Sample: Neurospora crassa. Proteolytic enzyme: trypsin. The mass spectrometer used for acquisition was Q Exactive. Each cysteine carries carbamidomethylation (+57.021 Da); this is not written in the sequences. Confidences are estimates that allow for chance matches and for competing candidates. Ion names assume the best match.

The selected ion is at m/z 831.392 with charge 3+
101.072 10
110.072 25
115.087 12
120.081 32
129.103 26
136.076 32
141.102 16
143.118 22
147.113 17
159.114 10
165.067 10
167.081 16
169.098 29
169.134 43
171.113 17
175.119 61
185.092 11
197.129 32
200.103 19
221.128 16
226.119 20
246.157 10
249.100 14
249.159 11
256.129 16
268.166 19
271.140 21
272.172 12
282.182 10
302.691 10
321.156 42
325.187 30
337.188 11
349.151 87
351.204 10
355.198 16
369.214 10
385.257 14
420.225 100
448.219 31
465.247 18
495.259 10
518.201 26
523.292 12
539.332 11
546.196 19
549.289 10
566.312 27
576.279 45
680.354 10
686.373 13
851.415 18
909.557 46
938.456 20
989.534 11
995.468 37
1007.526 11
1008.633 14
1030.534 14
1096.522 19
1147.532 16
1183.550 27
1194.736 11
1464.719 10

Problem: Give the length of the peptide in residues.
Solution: Peptide length = 24 residues.

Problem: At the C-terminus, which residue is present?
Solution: That is arginine (R).

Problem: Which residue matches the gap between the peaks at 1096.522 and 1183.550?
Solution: The distance between the peaks is 87.028, which fits the residue mass of serine (S), 87.032.

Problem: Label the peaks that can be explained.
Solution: imm Q 101.07, imm F 120.08, b2-H2O 165.07, y1 175.12, internal ASP 256.13, internal PVA 268.17, internal PAL 282.18, internal PVQ 325.19, b4-H3PO4 349.15, internal PVAS 355.20, internal SPAL 369.21, b5-H3PO4 448.22, a5 518.20, b5 546.20, y4-NH3 549.29, y4 566.31, b6-H3PO4 576.28, y5 680.35, y7 851.42, y8 938.46, y9 995.47, y10 1096.52, y11 1183.55, y14 1464.72

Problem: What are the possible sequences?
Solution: (-17.03)-QAS(+79.97)PVQPVASPALSTGSGNNPFFR
Confidence: strong, 95%

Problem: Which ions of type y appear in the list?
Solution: y1, y4, y5, y7, y8, y9, y10, y11 and y14.